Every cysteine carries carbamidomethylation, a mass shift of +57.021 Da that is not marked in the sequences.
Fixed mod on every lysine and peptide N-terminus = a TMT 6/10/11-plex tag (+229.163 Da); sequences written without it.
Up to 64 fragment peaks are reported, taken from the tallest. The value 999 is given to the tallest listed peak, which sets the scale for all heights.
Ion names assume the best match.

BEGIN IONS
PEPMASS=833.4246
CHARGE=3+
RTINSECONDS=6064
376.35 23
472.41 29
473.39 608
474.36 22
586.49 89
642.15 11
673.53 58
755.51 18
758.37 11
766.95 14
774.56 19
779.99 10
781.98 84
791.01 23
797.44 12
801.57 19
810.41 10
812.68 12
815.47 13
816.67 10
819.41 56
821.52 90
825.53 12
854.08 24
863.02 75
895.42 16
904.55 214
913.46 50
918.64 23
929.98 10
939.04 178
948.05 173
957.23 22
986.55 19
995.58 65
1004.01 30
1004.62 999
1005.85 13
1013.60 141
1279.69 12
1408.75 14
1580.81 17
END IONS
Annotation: 376.35: y(1); 473.39: y(2); 474.36: y(2) 13C; 586.49: y(3); 673.53: y(4); 774.56: y(5); 781.98: b(12)-H2O 2+; 791.01: b(12) 2+; 819.41: b(13) 2+; 854.08: b(14)-H2O 2+; 863.02: b(14) 2+; 904.55: b(15)-H2O 2+ or b(6)-H2O; 913.46: b(15) 2+; 918.64: y(7); 948.05: b(16)-H2O 2+; 957.23: b(16) 2+; 1004.62: b(17)-H2O 2+; 1013.60: b(17) 2+; 1279.69: b(9); 1408.75: b(10); 1580.81: b(12)
What it could be: {"EELM[Oxidation]SSDLEETAGSTSIPK": "near certain"}
Mods: oxidation on M4
Chemical formula: C99[13C]8H178N22[15N]2O41S
Monoisotopic mass: 2497.2511 Da
Intensity explained: 82%
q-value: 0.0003
Protein match: Nucleolar protein 56 (NOP56, O00567)
Order not shown by the fragments: E1-E9, T11-A12

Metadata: The sample under study is from Homo sapiens. Recorded for this sample: run type: fraction series; strain: Jurkat; material: cells; health: T-cell acute lymphoblastic leukemia cell line; time: 4 hours; tmt channels: vehicle (DMSO) x3, ALV1 1 µM, ALV2 1 µM; fraction: 12. Cleaved with trypsin. Run on Orbitrap Fusion Lumos, fragmented with CID. Fragment tolerance: 0.5 m/z.